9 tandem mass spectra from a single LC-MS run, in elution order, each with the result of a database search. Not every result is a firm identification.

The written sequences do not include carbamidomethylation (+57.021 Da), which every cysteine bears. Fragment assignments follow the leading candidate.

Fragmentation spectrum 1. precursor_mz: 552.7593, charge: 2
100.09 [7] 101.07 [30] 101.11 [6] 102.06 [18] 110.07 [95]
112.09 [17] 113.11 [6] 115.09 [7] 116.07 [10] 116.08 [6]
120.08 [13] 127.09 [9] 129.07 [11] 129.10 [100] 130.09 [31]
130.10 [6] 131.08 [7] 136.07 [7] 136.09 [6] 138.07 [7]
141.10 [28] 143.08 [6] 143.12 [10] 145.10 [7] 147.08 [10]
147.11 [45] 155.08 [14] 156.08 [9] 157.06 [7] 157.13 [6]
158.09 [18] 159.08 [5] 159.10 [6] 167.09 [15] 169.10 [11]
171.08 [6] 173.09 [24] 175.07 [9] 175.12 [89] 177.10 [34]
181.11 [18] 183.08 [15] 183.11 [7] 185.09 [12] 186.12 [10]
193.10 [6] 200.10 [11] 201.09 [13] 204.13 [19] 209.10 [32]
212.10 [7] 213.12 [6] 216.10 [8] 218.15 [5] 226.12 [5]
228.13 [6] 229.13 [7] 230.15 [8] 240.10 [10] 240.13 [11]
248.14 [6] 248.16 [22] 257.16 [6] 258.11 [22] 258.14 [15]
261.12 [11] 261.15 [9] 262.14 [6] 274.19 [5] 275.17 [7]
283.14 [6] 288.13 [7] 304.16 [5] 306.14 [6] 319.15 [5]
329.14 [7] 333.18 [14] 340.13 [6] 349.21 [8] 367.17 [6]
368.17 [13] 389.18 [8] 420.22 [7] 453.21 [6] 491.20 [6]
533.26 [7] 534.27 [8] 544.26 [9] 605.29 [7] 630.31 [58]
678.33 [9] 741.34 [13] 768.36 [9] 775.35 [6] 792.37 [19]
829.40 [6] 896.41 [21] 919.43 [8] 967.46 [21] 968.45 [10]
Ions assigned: 101.07: imm. Q, 110.07: imm. H, 112.09: imm. R-NH3, 136.07: imm. Y, 158.09: y1-NH3, 175.12: y1, 181.11: a2, 209.10: b2, 319.15: b3-H2O, 420.22: y4, 605.29: y6, 768.36: y7, 896.41: y8, 967.46: y9
Best candidate: HAQYNAASSR
Probability: 85%
Lower-ranked matches: n/a
PTMs: none
Calculated monoisotopic mass: 1103.5108 Da
Share of listed intensity explained: 27%
Neutral mass: 1103.504 Da

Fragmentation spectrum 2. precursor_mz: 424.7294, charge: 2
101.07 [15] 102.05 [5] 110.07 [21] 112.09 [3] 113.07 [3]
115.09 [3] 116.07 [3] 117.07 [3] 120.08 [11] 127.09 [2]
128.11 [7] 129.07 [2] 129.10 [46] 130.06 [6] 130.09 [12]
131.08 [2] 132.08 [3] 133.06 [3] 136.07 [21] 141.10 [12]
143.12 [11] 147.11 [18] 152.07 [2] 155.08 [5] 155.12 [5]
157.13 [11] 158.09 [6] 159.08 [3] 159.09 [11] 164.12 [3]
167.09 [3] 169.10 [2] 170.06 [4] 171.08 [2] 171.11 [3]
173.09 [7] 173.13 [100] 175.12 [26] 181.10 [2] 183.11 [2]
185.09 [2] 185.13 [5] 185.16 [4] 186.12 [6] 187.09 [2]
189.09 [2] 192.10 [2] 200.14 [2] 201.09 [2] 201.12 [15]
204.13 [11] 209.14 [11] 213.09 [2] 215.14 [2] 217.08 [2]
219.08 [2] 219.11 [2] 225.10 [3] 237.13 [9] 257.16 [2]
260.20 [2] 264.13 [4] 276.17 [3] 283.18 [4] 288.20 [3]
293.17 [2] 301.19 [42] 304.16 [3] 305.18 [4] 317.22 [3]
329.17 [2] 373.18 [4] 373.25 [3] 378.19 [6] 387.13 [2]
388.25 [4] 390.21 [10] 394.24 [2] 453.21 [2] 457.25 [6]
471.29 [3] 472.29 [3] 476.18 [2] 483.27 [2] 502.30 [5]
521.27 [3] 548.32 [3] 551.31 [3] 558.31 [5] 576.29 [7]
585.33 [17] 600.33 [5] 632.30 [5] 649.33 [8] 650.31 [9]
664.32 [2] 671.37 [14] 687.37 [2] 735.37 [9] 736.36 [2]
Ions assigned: 102.05: imm. E, 129.10: y1-H2O, 130.09: y1-NH3, 147.11: y1, 157.13: a2, 185.13: b2, 260.20: y2, 317.22: y3, 388.25: y4, 471.29: y5-CH4SO, 600.33: y6-CH4SO, 671.37: y7-CH4SO, 735.37: y7
Best candidate: IAEM[Oxidation]AGIK
Probability: 90%
Lower-ranked matches: n/a
PTMs: oxidation on M4
Calculated monoisotopic mass: 847.4473 Da
Share of listed intensity explained: 19%
Neutral mass: 847.444 Da

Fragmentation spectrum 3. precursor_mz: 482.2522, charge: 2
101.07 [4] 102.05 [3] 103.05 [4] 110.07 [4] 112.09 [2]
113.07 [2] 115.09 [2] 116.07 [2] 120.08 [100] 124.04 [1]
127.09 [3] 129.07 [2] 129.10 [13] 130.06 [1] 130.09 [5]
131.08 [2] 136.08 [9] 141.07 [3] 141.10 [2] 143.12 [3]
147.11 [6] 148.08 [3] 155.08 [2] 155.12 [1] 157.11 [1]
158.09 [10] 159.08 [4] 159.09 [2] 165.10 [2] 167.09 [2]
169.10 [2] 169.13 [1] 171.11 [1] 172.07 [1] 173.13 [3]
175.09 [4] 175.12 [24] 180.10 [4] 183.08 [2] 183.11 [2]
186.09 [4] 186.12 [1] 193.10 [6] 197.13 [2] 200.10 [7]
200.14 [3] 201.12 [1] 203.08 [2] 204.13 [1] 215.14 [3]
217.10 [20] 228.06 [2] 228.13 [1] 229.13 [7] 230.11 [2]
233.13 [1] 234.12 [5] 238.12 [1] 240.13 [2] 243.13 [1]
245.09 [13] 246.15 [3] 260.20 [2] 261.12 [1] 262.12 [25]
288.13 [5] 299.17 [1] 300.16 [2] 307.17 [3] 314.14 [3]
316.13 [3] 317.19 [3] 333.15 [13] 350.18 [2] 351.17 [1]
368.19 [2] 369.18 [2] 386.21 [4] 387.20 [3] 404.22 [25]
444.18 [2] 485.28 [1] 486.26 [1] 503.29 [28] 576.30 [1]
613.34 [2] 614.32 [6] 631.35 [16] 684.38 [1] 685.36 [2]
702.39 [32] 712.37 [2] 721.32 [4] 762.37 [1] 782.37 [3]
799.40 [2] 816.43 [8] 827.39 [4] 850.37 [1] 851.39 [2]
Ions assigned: 101.07: a1, 112.09: imm. R-NH3, 120.08: imm. F, 157.11: y1-H2O, 158.09: a2, 173.13: internal VT-CO, 175.12: y1, 183.11: internal VT-H2O, 186.09: b2, 200.14: internal QV-CO, 201.12: internal VT, 228.13: internal QV, 230.11: internal TQ, 307.17: y5-H2O 2+, 316.13: b3-NH3, 333.15: b3, 386.21: y3-H2O, 387.20: y3-NH3, 404.22: y3, 444.18: b4-NH3, 485.28: y4-H2O, 486.26: y4-NH3, 503.29: y4, 613.34: y5-H2O, 614.32: y5-NH3, 631.35: y5
Best candidate: QGFQVTQR
Probability: 80%
Lower-ranked matches: n/a
Neutral mass: 962.490 Da

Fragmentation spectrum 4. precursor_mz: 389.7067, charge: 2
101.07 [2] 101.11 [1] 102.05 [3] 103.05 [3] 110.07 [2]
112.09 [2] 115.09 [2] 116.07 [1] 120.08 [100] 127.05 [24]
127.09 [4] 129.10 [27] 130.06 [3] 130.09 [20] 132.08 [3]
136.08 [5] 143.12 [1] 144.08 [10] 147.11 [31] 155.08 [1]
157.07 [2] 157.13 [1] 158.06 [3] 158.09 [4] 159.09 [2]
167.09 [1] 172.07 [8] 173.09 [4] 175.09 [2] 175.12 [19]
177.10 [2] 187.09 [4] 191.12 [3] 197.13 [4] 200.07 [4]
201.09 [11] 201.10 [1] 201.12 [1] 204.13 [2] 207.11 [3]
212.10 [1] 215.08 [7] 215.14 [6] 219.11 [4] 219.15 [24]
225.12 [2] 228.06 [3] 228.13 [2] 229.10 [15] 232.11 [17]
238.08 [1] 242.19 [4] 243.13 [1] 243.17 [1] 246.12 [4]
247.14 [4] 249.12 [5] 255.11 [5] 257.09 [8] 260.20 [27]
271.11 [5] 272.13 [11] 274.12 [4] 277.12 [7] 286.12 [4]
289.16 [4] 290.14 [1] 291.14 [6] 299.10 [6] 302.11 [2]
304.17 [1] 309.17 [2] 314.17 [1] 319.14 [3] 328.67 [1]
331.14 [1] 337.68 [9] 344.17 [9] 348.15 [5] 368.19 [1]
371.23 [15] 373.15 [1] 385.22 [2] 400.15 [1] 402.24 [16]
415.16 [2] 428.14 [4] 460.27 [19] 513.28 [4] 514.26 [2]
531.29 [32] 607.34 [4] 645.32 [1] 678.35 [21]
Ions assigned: none
Best candidate: unidentified
Neutral mass: 777.399 Da

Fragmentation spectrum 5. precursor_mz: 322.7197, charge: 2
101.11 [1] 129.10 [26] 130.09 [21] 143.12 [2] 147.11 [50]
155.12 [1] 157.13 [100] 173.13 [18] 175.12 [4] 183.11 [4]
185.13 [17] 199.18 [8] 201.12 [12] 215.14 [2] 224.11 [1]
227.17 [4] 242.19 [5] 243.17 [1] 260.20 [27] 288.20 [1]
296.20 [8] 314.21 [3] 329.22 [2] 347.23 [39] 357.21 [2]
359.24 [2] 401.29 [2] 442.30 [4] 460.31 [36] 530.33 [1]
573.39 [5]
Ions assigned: none
Best candidate: no confident match
Neutral mass: 643.425 Da

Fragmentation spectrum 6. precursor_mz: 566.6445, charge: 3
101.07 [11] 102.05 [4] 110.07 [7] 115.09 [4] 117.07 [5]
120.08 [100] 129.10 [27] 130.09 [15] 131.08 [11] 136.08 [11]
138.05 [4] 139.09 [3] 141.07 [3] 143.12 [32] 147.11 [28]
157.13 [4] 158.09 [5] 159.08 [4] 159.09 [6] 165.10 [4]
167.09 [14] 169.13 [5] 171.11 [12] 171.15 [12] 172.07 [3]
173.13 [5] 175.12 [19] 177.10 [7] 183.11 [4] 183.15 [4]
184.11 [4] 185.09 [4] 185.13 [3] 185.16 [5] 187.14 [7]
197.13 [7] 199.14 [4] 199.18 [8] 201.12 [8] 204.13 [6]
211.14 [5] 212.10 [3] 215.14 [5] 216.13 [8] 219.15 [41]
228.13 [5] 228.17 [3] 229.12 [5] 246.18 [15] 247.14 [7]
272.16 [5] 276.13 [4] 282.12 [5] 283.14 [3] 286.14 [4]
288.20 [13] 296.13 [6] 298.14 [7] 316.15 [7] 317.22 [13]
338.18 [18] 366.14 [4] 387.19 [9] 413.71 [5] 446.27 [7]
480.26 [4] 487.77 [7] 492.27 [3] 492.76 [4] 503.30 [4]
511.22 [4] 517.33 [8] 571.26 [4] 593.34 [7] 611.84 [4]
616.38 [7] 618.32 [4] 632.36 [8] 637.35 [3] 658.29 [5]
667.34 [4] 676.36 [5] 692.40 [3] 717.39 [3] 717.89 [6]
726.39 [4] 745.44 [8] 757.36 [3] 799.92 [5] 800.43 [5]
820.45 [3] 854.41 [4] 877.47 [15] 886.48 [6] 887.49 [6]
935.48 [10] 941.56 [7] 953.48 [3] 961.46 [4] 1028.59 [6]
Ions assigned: none
Best candidate: no peptide assigned
Neutral mass: 1696.912 Da

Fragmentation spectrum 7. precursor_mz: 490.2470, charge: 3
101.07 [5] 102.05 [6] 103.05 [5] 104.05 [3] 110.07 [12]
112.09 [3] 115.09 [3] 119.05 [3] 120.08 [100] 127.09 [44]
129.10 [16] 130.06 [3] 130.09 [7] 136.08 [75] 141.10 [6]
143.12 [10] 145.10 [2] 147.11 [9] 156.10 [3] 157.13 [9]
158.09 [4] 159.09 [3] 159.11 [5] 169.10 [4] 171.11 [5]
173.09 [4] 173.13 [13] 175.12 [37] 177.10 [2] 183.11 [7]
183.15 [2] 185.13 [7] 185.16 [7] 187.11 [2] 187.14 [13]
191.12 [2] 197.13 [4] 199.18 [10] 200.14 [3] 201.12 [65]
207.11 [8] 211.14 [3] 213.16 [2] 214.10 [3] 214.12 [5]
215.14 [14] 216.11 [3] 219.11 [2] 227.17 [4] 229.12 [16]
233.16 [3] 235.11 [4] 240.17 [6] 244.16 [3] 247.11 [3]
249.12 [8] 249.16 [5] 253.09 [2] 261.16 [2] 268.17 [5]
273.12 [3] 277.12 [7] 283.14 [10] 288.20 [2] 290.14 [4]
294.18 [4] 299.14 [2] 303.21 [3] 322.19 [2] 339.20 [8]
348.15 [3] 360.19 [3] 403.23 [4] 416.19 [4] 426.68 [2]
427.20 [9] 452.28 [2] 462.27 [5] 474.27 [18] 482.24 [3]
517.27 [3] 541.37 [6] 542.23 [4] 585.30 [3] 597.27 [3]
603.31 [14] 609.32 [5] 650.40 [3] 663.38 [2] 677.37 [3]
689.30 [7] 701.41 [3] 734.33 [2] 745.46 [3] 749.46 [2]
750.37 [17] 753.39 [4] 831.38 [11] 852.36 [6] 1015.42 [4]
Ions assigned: 104.05: imm. M, 110.07: imm. H, 120.08: imm. F, 129.10: y1-H2O, 130.09: y1-NH3, 136.08: imm. Y, 147.11: y1, 283.14: a2, 299.14: y5 2+, 416.19: y7 2+, 482.24: y4, 597.27: y5, 734.33: y6, 831.38: y7
Best candidate: FYTLIPHDFGMK
Probability: 30%
Lower-ranked matches: n/a
Neutral mass: 1467.719 Da

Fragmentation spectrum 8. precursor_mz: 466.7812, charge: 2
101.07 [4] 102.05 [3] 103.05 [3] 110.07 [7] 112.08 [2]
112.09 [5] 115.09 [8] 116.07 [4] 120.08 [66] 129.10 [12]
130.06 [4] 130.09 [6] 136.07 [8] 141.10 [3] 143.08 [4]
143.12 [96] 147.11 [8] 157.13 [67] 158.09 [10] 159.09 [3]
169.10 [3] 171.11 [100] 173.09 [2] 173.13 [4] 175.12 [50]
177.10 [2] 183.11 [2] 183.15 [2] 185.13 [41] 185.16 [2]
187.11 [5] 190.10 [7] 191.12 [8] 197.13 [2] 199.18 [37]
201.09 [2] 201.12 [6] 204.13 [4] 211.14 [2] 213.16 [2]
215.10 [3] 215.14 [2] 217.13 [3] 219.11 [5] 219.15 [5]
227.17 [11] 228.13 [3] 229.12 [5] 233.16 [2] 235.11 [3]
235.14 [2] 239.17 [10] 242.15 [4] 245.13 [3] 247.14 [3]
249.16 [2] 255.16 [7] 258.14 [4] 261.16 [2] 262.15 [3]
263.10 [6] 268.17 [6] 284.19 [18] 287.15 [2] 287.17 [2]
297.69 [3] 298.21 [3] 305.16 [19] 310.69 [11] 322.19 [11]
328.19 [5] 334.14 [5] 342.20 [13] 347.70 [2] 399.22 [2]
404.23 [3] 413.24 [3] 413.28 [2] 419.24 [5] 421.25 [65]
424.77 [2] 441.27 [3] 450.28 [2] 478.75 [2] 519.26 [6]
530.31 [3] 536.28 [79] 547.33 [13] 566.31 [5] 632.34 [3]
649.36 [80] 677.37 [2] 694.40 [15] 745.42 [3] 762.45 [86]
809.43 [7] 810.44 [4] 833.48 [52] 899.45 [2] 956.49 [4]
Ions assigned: 112.09: imm. R-NH3, 120.08: imm. F, 143.12: a2, 157.13: internal AL-CO, 158.09: y1-NH3, 171.11: b2, 175.12: y1, 185.13: internal AL, 187.11: internal DV-CO, 199.18: internal LL-CO, 201.12: internal LD-CO, 215.10: internal DV, 219.15: internal VF-CO, 227.17: internal LL, 229.12: internal LD, 247.14: internal VF, 284.19: b3, 298.21: internal ALL, 305.16: y2-NH3, 322.19: y2, 328.19: internal LDV, 342.20: internal LLD, 404.23: y3-NH3, 413.24: internal ALLD, 421.25: y3, 441.27: internal LLDV, 519.26: y4-NH3, 536.28: y4, 632.34: y5-NH3, 649.36: y5, 745.42: y6-NH3, 762.45: y6, 833.48: y7
Best candidate: VALLDVFR
Probability: 98%
Lower-ranked matches: n/a
PTMs: none
Calculated monoisotopic mass: 931.5491 Da
Share of listed intensity explained: 77%
Neutral mass: 931.548 Da

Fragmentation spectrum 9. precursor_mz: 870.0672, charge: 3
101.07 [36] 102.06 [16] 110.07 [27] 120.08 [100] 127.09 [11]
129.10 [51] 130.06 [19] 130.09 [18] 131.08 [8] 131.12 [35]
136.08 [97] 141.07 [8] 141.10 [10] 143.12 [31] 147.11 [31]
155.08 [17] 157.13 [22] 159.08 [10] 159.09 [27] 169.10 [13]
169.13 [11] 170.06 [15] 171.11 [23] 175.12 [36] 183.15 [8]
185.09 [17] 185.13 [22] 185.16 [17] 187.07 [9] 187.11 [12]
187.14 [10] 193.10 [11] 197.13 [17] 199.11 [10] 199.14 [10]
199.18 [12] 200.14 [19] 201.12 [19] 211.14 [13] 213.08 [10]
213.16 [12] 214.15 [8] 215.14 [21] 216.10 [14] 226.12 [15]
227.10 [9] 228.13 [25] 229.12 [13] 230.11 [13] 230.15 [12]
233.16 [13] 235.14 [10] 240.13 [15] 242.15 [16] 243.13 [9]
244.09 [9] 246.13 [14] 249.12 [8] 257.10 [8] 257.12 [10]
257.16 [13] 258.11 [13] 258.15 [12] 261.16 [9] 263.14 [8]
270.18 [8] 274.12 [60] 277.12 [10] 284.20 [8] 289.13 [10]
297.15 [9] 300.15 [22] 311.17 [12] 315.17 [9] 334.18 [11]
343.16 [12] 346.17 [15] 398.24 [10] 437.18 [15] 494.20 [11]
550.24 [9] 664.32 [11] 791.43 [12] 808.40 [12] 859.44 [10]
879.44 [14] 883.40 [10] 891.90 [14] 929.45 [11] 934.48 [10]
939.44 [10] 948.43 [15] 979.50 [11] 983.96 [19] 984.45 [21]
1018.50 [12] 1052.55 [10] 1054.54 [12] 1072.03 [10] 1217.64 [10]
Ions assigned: none
Best candidate: unknown
Neutral mass: 2607.180 Da

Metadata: Proteins were proteolysed with trypsin. How were the spectra acquired? On Q Exactive HF, using HCD.